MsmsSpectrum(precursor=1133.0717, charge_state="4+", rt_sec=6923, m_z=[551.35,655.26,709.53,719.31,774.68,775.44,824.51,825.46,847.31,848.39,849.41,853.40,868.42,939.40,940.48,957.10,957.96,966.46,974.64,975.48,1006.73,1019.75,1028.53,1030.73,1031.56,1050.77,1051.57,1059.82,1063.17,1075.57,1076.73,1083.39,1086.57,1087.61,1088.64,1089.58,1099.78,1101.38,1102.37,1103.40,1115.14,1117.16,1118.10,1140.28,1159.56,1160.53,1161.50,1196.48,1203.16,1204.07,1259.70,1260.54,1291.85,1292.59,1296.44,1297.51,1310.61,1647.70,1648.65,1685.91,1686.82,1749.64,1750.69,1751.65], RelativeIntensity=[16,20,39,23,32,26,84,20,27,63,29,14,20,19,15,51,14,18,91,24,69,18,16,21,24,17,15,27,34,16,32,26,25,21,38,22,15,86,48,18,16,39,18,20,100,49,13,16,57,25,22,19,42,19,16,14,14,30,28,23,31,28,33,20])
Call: [TMTpro]-VSDIEPTIPVTELDVVLTAGDIPVQYC[Carbamidomethyl]AQPTN[Deamidated]GM[Oxidation]VYFR
Match confidence: moderate
Peak annotations:
  1159.56 b8
  974.64 y16(2+)
  1101.38 y9
  1006.73 b16(2+)
  848.39 b5
  1203.16 y21(2+)
  957.10 b15(2+)
  1160.53 b8 isotope
  1102.37 y9 isotope
  1291.85 b22(2+)
  1117.16 y19(2+)
  1088.64 y18(2+)
  1063.17 b17(2+)
  849.41 b5 isotope
  1083.39 y9-H2O
  719.31 b4
  1685.91 y30(2+)
  1259.70 y22(2+)
  1140.28 b19-H2O(2+)
  1028.53 b7-H2O
  551.35 y9(2+)

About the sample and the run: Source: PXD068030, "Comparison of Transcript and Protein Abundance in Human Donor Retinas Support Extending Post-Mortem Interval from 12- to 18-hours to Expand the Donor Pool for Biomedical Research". Derived from Homo sapiens. Sample conditions: material: retina (macular punch inferior to fovea); mixed in multiplex: post-mortem interval 12 h and 18 h, 7 donors; fraction: high pH fraction 24% acetonitrile. The peptides come from proteins digested with trypsin. Acquired on Orbitrap Eclipse with CID. Fragments were measured at unit resolution, so match them within 0.5 m/z.